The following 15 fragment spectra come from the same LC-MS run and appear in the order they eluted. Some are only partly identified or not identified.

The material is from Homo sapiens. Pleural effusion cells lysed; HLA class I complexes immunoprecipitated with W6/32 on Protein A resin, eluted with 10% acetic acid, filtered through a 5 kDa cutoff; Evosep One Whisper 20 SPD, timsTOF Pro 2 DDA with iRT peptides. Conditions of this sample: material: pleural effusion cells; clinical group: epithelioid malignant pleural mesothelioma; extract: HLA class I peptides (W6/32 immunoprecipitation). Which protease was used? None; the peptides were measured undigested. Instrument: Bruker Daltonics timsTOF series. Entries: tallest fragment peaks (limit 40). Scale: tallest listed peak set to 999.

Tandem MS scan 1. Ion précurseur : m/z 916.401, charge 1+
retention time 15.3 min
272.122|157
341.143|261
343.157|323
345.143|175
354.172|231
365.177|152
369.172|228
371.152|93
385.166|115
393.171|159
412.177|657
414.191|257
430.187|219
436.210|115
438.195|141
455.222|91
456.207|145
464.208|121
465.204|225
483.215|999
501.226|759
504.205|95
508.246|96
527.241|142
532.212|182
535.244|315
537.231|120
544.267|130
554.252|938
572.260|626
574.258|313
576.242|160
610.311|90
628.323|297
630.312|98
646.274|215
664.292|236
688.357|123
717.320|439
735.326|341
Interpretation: AEAAASAYY
Probability: 0.60
Lower-ranked matches: LNDSAAYY, 0.40
More than one sequence is compatible with the scan.
Peak assignments for the first candidate: 272.12 -> b3+; 343.16 -> b4+; 345.14 -> y2+; 393.17 -> internal ASAY; 414.19 -> b5+; 483.22 -> b6-H2O+; 501.23 -> b6+; 544.27 -> a7+; 554.25 -> b7-H2O+; 572.26 -> b7+; 574.26 -> y5+; 717.32 -> b8-H2O+; 735.33 -> b8+

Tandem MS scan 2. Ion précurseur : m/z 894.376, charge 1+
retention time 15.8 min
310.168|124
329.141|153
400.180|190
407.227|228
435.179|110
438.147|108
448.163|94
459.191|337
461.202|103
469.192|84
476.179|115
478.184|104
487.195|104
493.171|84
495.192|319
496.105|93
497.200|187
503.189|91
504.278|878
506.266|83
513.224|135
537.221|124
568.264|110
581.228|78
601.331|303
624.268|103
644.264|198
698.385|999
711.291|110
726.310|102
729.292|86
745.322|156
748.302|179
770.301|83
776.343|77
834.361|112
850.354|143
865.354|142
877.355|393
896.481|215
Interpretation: LDEEGAGGF
Probability: 0.45
Lower-ranked matches: EEVEGQGF, 0.40
More than one sequence is compatible with the scan.
Peak assignments for the first candidate: 469.19 -> b4-H2O+; 487.20 -> b4+; 537.22 -> y6+; 711.29 -> b8-H2O+; 729.29 -> b8+; 877.36 -> p-NH3+

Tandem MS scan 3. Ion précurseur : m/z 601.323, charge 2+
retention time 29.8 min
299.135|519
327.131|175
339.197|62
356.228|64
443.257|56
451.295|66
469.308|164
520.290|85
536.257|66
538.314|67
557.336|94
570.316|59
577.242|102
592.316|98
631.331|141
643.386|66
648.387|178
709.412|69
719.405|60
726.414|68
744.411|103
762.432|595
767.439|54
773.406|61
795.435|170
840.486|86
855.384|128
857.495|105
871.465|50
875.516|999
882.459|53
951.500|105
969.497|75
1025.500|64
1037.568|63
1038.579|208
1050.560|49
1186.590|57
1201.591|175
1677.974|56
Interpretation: YYINKISSTL
Probability: 0.99
Share of listed intensity explained: 69%
Cleavages seen: 8 of 9
Protein's organism: Homo sapiens
Stretches of unproven order: T9-L10
Peak assignments: 299.14 -> a2+; 327.13 -> b2+; 356.23 -> internal INK; 443.26 -> internal NKIS; 469.31 -> internal INKI; 520.29 -> y5+; 592.32 -> p-H2O++; 648.39 -> y6+; 744.41 -> y7-H2O+; 762.43 -> y7+; 767.44 -> a6+; 795.44 -> b6+; 857.50 -> y8-H2O+; 875.52 -> y8+; 882.46 -> b7+; 951.50 -> b8-H2O+; 969.50 -> b8+; 1038.58 -> y9+

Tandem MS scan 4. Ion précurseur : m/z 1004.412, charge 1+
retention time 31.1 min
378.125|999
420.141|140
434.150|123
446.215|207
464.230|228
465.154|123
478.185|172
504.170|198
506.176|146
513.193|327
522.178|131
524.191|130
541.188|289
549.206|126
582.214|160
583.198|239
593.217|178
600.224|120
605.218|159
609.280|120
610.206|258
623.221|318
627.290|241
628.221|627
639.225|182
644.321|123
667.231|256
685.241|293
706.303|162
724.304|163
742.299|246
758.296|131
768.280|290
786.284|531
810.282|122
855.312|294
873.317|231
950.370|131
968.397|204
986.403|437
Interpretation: DFDYSGTSL
Probability: 0.99
Share of listed intensity explained: 63%
Cleavages seen: 6 of 8
Protein's organism: Homo sapiens
Stretches of unproven order: D1-D3
Peak assignments: 378.13 -> b3+; 446.22 -> y5-H2O+; 464.23 -> y5+; 513.19 -> a4+; 541.19 -> b4+; 600.22 -> a5+; 609.28 -> y6-H2O+; 610.21 -> b5-H2O+; 627.29 -> y6+; 628.22 -> b5+; 667.23 -> b6-H2O+; 685.24 -> b6+; 724.30 -> y7-H2O+; 758.30 -> a7+; 768.28 -> b7-H2O+; 786.28 -> b7+; 855.31 -> b8-H2O+; 873.32 -> b8+; 986.40 -> p-H2O+

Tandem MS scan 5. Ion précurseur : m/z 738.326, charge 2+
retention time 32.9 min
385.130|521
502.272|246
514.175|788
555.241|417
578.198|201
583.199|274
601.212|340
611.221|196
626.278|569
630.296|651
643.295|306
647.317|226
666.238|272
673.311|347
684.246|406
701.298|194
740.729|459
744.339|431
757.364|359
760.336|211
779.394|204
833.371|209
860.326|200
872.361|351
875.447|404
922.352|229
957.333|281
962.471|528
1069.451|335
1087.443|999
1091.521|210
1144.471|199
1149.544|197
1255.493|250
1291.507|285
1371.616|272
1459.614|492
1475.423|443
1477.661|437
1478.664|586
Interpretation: (-17.03)-QSGEESTGTNIGEAL
Probability: 0.99
Share of listed intensity explained: 44%
Cleavages seen: 7 of 14
Protein's organism: Homo sapiens
Stretches of unproven order: Q1-E4, T7-T9, E13-L15
Peak assignments: 385.13 -> b4+; 502.27 -> y5+; 514.18 -> b5+; 583.20 -> b6-H2O+; 601.21 -> b6+; 684.25 -> b7-H2O+; 757.36 -> y8-NH3+; 860.33 -> b9+; 875.45 -> y9+; 957.33 -> b10-NH3+; 962.47 -> y10+; 1069.45 -> b11-H2O+; 1087.44 -> b11+; 1091.52 -> y11+; 1144.47 -> b12+; 1255.49 -> b13-H2O+

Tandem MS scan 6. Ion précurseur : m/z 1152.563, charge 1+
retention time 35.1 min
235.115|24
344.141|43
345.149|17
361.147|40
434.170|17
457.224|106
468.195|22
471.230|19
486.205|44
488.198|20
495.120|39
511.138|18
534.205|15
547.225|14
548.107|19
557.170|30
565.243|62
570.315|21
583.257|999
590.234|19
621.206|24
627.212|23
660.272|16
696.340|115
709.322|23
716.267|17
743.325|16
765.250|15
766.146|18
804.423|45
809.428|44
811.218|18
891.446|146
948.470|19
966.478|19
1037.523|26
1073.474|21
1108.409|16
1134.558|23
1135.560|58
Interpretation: DEVIIPHSGW
Probability: 0.99
Share of listed intensity explained: 77%
Cleavages seen: 8 of 9
Protein's organism: Homo sapiens
Stretches of unproven order: E2-V3
Peak assignments: 235.12 -> internal PH; 344.14 -> b3+; 345.15 -> b3+ isotope; 457.22 -> b4+; 468.20 -> y4-H2O+; 486.21 -> y4+; 565.24 -> y5-H2O+; 570.32 -> b5+; 583.26 -> y5+; 696.34 -> y6+; 804.42 -> b7+; 809.43 -> y7+; 891.45 -> b8+; 948.47 -> b9+; 1037.52 -> y9+; 1134.56 -> p-H2O+

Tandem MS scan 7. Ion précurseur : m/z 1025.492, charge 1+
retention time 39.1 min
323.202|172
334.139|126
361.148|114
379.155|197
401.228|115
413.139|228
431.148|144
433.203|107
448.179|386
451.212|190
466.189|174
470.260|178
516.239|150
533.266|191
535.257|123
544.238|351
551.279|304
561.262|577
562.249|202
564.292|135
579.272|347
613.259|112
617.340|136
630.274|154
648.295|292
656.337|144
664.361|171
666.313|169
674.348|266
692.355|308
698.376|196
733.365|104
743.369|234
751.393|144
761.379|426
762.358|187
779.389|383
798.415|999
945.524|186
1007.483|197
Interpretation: QYSSLLSPM
Probability: 0.99
Share of listed intensity explained: 49%
Cleavages seen: 5 of 8
Protein's organism: Homo sapiens
Stretches of unproven order: Q1-S3, P8-M9
Peak assignments: 334.14 -> y3+; 379.16 -> b3+; 448.18 -> b4-H2O+; 451.21 -> internal YSSL; 466.19 -> b4+; 551.28 -> a5+; 561.26 -> b5-H2O+; 562.25 -> b5-NH3+; 579.27 -> b5+; 664.36 -> a6+; 674.35 -> b6-H2O+; 692.36 -> b6+; 751.39 -> a7+; 761.38 -> b7-H2O+; 762.36 -> b7-NH3+; 779.39 -> b7+; 1007.48 -> p-H2O+

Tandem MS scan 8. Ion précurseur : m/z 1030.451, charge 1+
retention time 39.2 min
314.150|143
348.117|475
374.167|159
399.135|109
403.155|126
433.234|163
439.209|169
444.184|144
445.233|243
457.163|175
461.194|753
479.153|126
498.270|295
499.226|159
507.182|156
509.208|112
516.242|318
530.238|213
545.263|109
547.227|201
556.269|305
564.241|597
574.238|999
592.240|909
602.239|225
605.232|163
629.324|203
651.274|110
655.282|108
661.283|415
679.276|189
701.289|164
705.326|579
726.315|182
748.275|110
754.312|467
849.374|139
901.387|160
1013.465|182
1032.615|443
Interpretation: MESMLISGY
Probability: 0.99
Share of listed intensity explained: 43%
Cleavages seen: 5 of 8
Protein's organism: Homo sapiens
Stretches of unproven order: M1-S3, S7-G8
Peak assignments: 348.12 -> b3+; 439.21 -> y4+; 461.19 -> internal ESML; 479.15 -> b4+; 564.24 -> a5+; 574.24 -> b5-H2O+; 592.24 -> b5+; 705.33 -> b6+; 849.37 -> b8+

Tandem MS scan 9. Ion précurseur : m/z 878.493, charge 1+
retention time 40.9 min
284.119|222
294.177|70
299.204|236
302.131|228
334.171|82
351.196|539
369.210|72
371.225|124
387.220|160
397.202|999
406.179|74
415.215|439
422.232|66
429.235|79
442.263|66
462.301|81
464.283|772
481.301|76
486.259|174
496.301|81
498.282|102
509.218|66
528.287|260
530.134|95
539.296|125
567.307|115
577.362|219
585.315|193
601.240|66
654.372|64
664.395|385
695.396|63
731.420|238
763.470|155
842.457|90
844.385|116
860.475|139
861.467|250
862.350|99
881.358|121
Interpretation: DVSILGKF
Probability: 0.99
Share of listed intensity explained: 70%
Cleavages seen: 6 of 7
Protein's organism: Homo sapiens
Stretches of unproven order: K7-F8
Peak assignments: 294.18 -> y2+; 299.20 -> internal LGK; 302.13 -> b3+; 351.20 -> y3+; 371.23 -> internal SILG; 387.22 -> a4+; 397.20 -> b4-H2O+; 415.22 -> b4+; 464.28 -> y4+; 528.29 -> b5+; 567.31 -> b6-H2O+; 577.36 -> y5+; 585.32 -> b6+; 664.40 -> y6+; 695.40 -> b7-H2O+; 763.47 -> y7+; 860.48 -> p-H2O+; 861.47 -> p-NH3+

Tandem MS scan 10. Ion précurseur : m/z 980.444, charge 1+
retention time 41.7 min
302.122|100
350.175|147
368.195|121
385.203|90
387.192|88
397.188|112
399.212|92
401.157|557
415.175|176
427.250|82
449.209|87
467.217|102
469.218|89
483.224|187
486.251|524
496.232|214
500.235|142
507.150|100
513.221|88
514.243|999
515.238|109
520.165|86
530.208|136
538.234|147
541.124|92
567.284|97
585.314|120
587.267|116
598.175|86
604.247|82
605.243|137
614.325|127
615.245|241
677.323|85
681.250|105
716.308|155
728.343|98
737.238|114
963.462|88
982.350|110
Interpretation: GEVDIVDSF
Probability: 0.90
Share of listed intensity explained: 46%
Cleavages seen: 3 of 8
Protein's organism: Homo sapiens
Stretches of unproven order: G1-D4, V6-D7, S8-F9
Peak assignments: 401.16 -> b4+; 427.25 -> internal VDIV; 449.21 -> y4-H2O+; 467.22 -> y4+; 486.25 -> a5+; 496.23 -> b5-H2O+; 514.24 -> b5+; 515.24 -> b5+ isotope; 677.32 -> y6-H2O+; 728.34 -> b7+; 963.46 -> p-NH3+

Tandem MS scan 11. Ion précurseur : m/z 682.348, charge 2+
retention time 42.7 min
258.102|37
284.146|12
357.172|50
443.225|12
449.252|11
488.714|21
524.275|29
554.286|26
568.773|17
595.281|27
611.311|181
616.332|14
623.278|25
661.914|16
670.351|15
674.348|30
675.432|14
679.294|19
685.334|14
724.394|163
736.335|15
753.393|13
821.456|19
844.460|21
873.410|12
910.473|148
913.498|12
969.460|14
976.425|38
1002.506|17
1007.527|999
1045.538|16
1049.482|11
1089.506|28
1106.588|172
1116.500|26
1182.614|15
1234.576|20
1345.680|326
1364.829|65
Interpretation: QEVPWLSSVRY
Probability: 0.99
Share of listed intensity explained: 68%
Cleavages seen: 7 of 10
Protein's organism: Homo sapiens
Stretches of unproven order: Q1-E2, S8-R10
Peak assignments: 258.10 -> b2+; 357.17 -> b3+; 524.28 -> y4+; 611.31 -> y5+; 623.28 -> b5-NH3+; 670.35 -> internal PWLSSV; 724.39 -> y6+; 753.39 -> b6+; 910.47 -> y7+; 1007.53 -> y8+; 1106.59 -> y9+; 1182.61 -> b10+

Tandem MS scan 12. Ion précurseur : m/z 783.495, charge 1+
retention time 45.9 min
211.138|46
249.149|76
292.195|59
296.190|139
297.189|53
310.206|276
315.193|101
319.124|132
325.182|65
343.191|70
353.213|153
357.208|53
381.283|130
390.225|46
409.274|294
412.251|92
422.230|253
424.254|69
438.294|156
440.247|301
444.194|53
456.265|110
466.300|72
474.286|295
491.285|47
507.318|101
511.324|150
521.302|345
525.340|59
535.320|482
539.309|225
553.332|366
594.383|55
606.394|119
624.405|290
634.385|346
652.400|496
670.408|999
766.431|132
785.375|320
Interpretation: IPVVGSVL
Probability: 0.99
Share of listed intensity explained: 69%
Cleavages seen: 7 of 7
Protein's organism: Homo sapiens
Stretches of unproven order: none
Peak assignments: 211.14 -> b2+; 296.19 -> internal PVV; 297.19 -> internal PVV isotope; 310.21 -> b3+; 343.19 -> internal VVGS; 353.21 -> internal PVVG; 357.21 -> y4-H2O+; 381.28 -> a4+; 409.27 -> b4+; 440.25 -> internal PVVGS; 456.27 -> y5-H2O+; 466.30 -> b5+; 474.29 -> y5+; 525.34 -> a6+; 535.32 -> b6-H2O+; 539.31 -> internal PVVGSV; 553.33 -> b6+; 624.41 -> a7+; 634.39 -> b7-H2O+; 652.40 -> b7+; 670.41 -> y7+

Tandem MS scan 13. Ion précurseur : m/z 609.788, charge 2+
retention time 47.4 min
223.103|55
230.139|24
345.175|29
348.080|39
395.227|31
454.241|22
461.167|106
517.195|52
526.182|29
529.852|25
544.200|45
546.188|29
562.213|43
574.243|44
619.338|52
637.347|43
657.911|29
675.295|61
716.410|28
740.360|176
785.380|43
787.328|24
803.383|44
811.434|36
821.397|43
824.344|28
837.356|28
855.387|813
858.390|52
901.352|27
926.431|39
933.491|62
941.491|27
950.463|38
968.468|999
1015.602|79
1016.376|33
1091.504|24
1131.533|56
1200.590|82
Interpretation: SYLDCELTKF
Probability: 0.99
Share of listed intensity explained: 67%
Cleavages seen: 6 of 9
Protein's organism: Homo sapiens
Stretches of unproven order: E6-L7, T8-F10
Peak assignments: 348.08 -> internal DCE; 395.23 -> y3+; 461.17 -> internal LDCE; 619.34 -> y5-H2O+; 637.35 -> y5+; 740.36 -> y6+; 824.34 -> b7+; 855.39 -> y7+; 950.46 -> y8-H2O+; 968.47 -> y8+; 1131.53 -> y9+

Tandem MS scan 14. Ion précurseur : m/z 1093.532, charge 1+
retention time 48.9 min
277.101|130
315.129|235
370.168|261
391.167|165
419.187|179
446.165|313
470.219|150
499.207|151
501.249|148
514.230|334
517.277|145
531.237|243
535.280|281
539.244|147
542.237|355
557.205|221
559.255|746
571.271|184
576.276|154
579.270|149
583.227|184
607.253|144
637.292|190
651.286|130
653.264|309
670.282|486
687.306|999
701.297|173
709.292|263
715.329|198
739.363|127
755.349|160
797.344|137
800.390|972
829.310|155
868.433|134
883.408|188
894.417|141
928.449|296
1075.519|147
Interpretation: AENMIQLQF
Probability: 0.99
Share of listed intensity explained: 45%
Cleavages seen: 6 of 8
Protein's organism: Homo sapiens
Stretches of unproven order: A1-N3
Peak assignments: 315.13 -> b3+; 446.17 -> b4+; 517.28 -> y4-H2O+; 535.28 -> y4+; 559.26 -> b5+; 670.28 -> b6-NH3+; 687.31 -> b6+; 800.39 -> b7+; 928.45 -> b8+; 1075.52 -> p-H2O+

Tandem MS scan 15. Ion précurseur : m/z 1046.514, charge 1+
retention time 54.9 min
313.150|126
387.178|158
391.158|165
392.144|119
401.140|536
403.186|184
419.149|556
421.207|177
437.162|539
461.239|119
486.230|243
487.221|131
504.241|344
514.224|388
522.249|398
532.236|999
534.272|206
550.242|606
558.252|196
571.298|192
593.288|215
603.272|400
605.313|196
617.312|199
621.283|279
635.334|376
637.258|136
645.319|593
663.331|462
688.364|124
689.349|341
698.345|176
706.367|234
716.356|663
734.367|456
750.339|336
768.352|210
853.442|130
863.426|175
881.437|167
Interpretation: EYGSIIAFF
Probability: 0.99
Share of listed intensity explained: 54%
Cleavages seen: 5 of 8
Protein's organism: Homo sapiens
Stretches of unproven order: E1-S4
Peak assignments: 313.15 -> y2+; 419.15 -> b4-H2O+; 421.21 -> internal YGSI; 437.16 -> b4+; 522.25 -> a5+; 532.24 -> b5-H2O+; 550.24 -> b5+; 635.33 -> a6+; 645.32 -> b6-H2O+; 663.33 -> b6+; 706.37 -> a7+; 716.36 -> b7-H2O+; 734.37 -> b7+; 853.44 -> a8+; 863.43 -> b8-H2O+; 881.44 -> b8+